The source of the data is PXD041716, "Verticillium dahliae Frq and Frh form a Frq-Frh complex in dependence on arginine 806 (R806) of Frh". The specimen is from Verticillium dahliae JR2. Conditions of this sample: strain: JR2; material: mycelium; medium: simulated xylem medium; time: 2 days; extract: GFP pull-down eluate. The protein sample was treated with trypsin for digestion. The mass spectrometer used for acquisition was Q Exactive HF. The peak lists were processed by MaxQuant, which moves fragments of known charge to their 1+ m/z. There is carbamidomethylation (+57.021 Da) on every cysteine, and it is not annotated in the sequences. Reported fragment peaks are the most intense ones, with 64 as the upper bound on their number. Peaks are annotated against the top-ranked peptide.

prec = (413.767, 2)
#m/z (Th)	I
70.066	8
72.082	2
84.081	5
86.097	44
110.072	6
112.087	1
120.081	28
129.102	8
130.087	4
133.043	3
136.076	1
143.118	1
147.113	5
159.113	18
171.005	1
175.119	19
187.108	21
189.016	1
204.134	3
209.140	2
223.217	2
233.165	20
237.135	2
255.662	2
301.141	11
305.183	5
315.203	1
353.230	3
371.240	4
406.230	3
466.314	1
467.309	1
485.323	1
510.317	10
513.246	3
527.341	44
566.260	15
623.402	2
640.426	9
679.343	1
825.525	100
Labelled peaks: 175.119: y1 | 527.341: y4 | 640.426: y5 | 187.108: b2 | 510.317: y4-17 | 255.662: y4-17^2 | 623.402: y5-17 | 159.113: a2 | 353.230: internal PVR | 466.314: internal IPVR | 70.066: imm. P | 72.082: imm. V | 86.097: imm. L/I | 112.087: imm. R-17
Leading candidate: SVIPVRR
Confidence: 0.85
Other candidates: another sequence or form (confidence 0.15)
Modifications: none
Backbone bonds with an ion: 3 of 6
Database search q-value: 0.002
Species: Verticillium dahliae
Cleavage: one end was not made by the enzyme
Stretches of unproven order: S1-V2, P4-R6